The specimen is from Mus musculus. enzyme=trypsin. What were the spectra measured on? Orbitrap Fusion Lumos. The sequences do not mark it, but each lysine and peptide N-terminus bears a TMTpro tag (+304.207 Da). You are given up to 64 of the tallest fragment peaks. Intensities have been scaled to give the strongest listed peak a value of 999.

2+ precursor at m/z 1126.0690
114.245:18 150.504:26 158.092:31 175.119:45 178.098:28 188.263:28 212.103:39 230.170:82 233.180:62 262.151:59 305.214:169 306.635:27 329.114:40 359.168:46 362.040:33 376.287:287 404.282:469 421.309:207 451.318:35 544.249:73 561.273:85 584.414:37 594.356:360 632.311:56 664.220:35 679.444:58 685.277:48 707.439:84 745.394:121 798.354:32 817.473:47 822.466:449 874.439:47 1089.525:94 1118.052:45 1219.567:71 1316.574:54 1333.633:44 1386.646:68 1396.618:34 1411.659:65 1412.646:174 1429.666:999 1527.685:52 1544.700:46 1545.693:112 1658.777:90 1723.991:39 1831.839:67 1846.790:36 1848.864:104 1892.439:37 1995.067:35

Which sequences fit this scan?
VW(kyn)LDPNETNEIANANSR
Reliability: high, 90%
Close rivals: none found

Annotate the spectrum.
175.119,y(1)
262.151,y(2)
561.273,y(5)
632.311,y(6)
745.394,y(7)
874.439,y(8)
1089.525,y(10)
1429.666,y(13)
1544.700,y(14)
404.282,b(1)
594.356,b(2)
707.439,b(3)
822.466,b(4)
158.092,y(1)-17
359.168,y(3)-17
544.249,y(5)-17
1411.659,y(13)-18
1412.646,y(13)-17
376.287,a(1)
679.444,a(3)
212.103,internal PN
685.277,internal PNETNE
305.214,tag ion